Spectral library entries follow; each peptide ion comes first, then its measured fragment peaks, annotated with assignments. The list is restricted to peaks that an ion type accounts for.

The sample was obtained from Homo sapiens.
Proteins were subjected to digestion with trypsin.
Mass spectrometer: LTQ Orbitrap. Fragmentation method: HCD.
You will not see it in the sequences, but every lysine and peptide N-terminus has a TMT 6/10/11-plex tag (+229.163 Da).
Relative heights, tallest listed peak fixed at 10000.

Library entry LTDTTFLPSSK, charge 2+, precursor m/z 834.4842
120.081  1182 imm F
230.171  10000 cleaved tag
315.259  1433 a1
343.254  1553 b1
376.276  1992 y1
416.308  210 a2
444.304  641 b2
463.308  939 y2
550.339  454 y3
559.330  2925 b3
647.393  5645 y4
660.377  696 b4
733.431  363 a5
743.411  438 b5-18
760.479  965 y5
761.419  1572 b5
825.473  241 parent-18^2
880.497  920 a6
890.484  648 b6-18
907.541  319 y6
908.490  1879 b6
993.582  386 a7
1008.594  256 y7
1021.582  1034 b7
1109.646  261 y8
1325.713  219 y10
1326.725  226 y10 iso1
Match confidence: confident, 99%